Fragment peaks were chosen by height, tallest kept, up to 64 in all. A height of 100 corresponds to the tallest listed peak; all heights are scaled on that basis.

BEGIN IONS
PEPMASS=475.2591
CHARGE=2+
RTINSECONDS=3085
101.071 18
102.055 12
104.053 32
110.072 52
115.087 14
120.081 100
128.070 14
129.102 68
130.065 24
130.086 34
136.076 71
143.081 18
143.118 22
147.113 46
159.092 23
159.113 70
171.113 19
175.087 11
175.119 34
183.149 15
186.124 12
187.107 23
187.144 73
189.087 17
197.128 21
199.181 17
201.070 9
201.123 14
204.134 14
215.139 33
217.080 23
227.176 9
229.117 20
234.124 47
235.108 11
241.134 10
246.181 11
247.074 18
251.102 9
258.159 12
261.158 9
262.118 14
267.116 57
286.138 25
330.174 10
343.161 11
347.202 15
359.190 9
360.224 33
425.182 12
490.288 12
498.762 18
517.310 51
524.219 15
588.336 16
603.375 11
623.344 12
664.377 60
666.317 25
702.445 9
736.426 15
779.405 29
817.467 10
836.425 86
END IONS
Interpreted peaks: 120.081 imm F; 143.118 a(2); 171.113 b(2); 175.119 y(1); 258.159 y(2)-H2O; 286.138 b(3); 330.174 y(3)-NH3; 347.202 y(3); 517.310 y(5); 664.377 y(6); 779.405 y(7); 836.425 y(8)
Leading candidate: IGDFGLATR (confidence 99%)
Modifications: none
Chemical formula: C42H68N12O13
Theoretical neutral mass: 948.5029 Da
Precursor error: +0.8 ppm
Bonds covered: 6 of 8
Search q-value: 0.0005
Protein: Serine/threonine-protein kinase polo (polo, P52304)
Protein positions: 164-172
Taxon: Drosophila melanogaster
Residues the ladder does not order: G5-L6, A7-T8

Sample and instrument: Taxonomy: Drosophila melanogaster. Digestion was done with trypsin. Spectra were recorded on Q Exactive using HCD fragmentation.